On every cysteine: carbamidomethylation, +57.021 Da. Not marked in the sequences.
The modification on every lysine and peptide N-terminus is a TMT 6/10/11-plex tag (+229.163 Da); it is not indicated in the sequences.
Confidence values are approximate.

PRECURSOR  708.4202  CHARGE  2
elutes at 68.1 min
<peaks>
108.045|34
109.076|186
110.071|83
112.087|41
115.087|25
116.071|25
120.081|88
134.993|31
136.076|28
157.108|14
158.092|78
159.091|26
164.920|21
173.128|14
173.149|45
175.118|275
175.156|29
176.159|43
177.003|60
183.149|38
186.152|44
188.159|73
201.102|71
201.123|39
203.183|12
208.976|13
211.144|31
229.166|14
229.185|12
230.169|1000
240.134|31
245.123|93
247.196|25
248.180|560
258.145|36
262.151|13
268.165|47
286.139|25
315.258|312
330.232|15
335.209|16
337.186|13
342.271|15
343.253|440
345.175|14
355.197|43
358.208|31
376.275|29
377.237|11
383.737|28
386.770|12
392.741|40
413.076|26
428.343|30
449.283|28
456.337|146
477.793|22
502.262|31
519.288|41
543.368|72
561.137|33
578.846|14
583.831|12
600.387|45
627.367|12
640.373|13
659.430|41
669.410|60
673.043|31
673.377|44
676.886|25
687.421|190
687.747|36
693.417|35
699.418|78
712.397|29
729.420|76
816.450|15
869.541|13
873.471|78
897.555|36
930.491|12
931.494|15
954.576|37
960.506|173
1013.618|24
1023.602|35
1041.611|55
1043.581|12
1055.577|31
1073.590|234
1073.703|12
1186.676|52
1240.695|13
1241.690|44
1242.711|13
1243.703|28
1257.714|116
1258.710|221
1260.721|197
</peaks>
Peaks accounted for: 175.12 (y1), 262.15 (y2), 519.29 (y5), 729.42 (y7), 816.45 (y8), 873.47 (y9), 960.51 (y10), 1073.59 (y11), 343.25 (b1), 456.34 (b2), 543.37 (b3), 600.39 (b4), 687.42 (b5), 897.56 (b7), 954.58 (b8), 1041.61 (b9), 157.11 (y1-H2O), 158.09 (y1-NH3), 245.12 (y2-NH3), 358.21 (y3-NH3), 502.26 (y5-NH3), 712.40 (y7-NH3), 1055.58 (y11-H2O), 669.41 (b5-H2O), 1023.60 (b9-H2O), 315.26 (a1), 428.34 (a2), 659.43 (a5), 1013.62 (a9), 699.42 (p-H2O++), 240.13 (internal ISG-H2O), 258.15 (internal ISG), 268.17 (internal PLG), 345.18 (internal ISGS), 355.20 (internal GSPL), 112.09 (imm R-NH3), 230.17 (whole tag)
Best candidate: IISGSPLGSLSR - 99%
PTMs: only the fixed ones; Protein: Caspase recruitment domain-containing protein 11 (Card11, Q8CIS0); Protein positions: 926-937; Species: Mus musculus; Neutral mass: 1414.826 Da; Stretches of unproven order: P6-L7

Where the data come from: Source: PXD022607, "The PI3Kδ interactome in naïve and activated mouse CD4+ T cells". In terms of species, the sample is from Mus musculus. The sample: material: CD4+ T cell blasts; extract: streptavidin affinity purification; mixed: p110δ-AviTag vs control pull-down, unstimulated vs TCR-stimulated. Protease: trypsin. How were the spectra acquired? On Q Exactive Plus, using HCD.